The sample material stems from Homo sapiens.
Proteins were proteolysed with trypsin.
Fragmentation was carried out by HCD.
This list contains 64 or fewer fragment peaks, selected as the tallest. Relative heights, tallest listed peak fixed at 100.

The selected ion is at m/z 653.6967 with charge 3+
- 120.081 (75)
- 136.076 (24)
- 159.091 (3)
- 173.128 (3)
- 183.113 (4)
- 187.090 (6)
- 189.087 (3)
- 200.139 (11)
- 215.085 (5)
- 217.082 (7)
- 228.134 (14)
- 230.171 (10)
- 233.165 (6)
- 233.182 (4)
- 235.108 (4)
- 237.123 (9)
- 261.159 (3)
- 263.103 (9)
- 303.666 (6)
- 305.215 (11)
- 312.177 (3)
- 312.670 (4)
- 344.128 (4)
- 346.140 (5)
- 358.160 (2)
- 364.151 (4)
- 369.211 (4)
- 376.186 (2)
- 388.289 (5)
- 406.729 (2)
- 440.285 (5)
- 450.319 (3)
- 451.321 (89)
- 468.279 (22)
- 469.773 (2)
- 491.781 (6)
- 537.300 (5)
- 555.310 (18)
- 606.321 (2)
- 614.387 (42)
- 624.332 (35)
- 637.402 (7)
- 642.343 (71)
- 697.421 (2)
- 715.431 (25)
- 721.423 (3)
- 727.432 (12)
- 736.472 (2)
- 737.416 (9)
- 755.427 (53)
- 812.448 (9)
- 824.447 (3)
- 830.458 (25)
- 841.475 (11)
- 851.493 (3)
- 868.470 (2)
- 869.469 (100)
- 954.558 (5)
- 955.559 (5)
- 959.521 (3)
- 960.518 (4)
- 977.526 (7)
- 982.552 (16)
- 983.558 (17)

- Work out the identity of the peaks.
  451.321 [y1], 614.387 [y2], 715.431 [y3], 830.458 [y4], 977.526 [y5], 468.279 [b1], 555.310 [b2], 642.343 [b3], 755.427 [b4], 869.469 [b5], 982.552 [b6], 697.421 [y3-18], 812.448 [y4-18], 406.729 [y4-18^2+], 959.521 [y5-18], 537.300 [b2-18], 624.332 [b3-18], 737.416 [b4-18], 440.285 [a1], 727.432 [a4], 841.475 [a5], 954.558 [a6], 189.087 [internal DT-28], 200.139 [internal LN-28], 217.082 [internal DT], 228.134 [internal LN], 233.165 [internal LF-28], 235.108 [internal FD-28], 261.159 [internal LF], 263.103 [internal FD], 346.140 [internal FDT-18], 364.151 [internal FDT], 376.186 [internal LFD], 120.081 [immonium F], 136.076 [immonium Y], 305.215 [cleaved tag], 955.559 [a6 M+1], 983.558 [b6 M+1]

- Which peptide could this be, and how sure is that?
  (tmtpro)-YSSLNLFDTYK(tmtpro), probability 99%

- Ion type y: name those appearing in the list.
  y1, y2, y3, y4 and y5.